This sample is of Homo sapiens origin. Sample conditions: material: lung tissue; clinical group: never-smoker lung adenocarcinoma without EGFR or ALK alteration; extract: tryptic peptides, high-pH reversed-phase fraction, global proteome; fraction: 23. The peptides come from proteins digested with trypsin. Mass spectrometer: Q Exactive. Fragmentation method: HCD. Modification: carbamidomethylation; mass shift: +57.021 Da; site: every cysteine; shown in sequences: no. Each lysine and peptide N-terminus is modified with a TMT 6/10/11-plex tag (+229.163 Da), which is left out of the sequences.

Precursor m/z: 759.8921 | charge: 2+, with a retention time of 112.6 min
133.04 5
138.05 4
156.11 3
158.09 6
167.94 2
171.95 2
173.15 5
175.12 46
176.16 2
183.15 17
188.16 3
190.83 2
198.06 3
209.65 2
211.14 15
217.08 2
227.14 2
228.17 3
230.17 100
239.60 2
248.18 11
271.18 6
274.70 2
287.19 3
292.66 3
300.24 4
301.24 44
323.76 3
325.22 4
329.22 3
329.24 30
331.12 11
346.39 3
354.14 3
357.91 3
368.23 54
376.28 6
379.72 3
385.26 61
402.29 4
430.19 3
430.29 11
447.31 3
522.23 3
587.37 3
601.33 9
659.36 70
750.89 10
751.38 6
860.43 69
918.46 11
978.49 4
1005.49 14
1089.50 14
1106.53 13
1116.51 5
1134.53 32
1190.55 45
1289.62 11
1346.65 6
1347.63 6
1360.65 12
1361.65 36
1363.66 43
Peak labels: [(133.04, "imm(C(cam))"), (158.09, "y1-NH3"), (175.12, "y1"), (183.15, "internal PL-CO"), (211.14, "internal PL"), (217.08, "internal SE"), (230.17, "tag ion"), (271.18, "y2-NH3"), (301.24, "a1"), (329.24, "b1"), (331.12, "internal TND"), (368.23, "y3-NH3"), (385.26, "y3"), (402.29, "a2"), (430.19, "internal TNDV"), (430.29, "b2"), (601.33, "y5"), (659.36, "b4"), (750.89, "p-H2O²⁺"), (751.38, "p-NH3²⁺"), (860.43, "y7"), (918.46, "b6"), (1005.49, "b7"), (1089.50, "y9"), (1106.53, "a8"), (1116.51, "b8-H2O"), (1134.53, "b8"), (1190.55, "y10")]
Shortlist:
- VTNDVCSEPLR	0.99
Precursor error: -0.9 ppm
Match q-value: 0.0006
Stretches of unproven order: N3-D4, V5-C6, P9-L10